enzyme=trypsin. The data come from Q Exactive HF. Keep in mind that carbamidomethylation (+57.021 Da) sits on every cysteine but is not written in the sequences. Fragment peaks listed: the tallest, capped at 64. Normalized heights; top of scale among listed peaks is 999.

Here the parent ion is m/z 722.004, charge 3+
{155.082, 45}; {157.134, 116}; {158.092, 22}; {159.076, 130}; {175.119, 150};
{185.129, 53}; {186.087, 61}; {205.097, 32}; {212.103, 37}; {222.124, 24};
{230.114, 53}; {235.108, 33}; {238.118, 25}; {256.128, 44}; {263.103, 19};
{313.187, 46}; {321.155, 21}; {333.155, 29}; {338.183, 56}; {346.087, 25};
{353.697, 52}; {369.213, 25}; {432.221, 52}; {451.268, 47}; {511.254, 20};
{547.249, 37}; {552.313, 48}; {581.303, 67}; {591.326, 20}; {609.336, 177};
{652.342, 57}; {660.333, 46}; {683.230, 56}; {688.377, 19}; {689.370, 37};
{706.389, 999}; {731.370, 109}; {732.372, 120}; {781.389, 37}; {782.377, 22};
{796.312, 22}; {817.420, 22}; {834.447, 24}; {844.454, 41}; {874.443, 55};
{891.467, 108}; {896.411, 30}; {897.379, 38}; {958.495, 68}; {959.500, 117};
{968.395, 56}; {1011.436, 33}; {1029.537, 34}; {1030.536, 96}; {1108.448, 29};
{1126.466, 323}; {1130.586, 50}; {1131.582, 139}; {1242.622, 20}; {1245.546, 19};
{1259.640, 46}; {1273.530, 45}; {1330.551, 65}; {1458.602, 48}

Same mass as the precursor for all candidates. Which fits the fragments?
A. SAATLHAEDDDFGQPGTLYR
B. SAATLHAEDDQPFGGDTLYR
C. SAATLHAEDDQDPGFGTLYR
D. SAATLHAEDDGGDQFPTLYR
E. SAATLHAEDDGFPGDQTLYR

The answer is A. b and y ions with a match: 20 for A, 11 for B, 12 for C, 11 for D and 11 for E.

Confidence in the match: 99%
Peak labels: 706.39 is y6, 1126.47 is b11, 609.34 is y5, 175.12 is y1, 159.08 is b2, 891.47 is y8, 581.30 is b6, 1330.55 is b13, 186.09 is int(GQ), 652.34 is b7, 338.18 is y2, 874.44 is y8-NH3, 230.11 is b3, 353.70 is y6++, 552.31 is y4, 1458.60 is b14, 451.27 is y3, 155.08 is int(PG), 1273.53 is b12, 256.13 is int(PGT), 212.10 is b3-H2O, 781.39 is b8, 1011.44 is b10, 235.11 is int(DF-CO), 205.10 is int(FG), 896.41 is b9, 1108.45 is b11-H2O, 333.16 is int(FGQ), 346.09 is int(DDD), 369.21 is int(PGTL), 238.12 is int(PGT-H2O), 834.45 is y7, 817.42 is y7-NH3, 158.09 is y1-NH3, 321.16 is y2-NH3, 591.33 is y5-H2O, 511.25 is y9-NH3++, 688.38 is y6-H2O, 263.10 is int(DF), 1245.55 is a12
Likely also present: AIQTANIALDAADR, charge 2, m/z 721.88; its peaks: 185.13 is b2, 313.19 is b3, 432.22 is y4, 547.25 is y5, 660.33 is y6, 731.37 is y7, 844.45 is y8, 958.50 is y9, 1029.54 is y10, 1130.59 is y11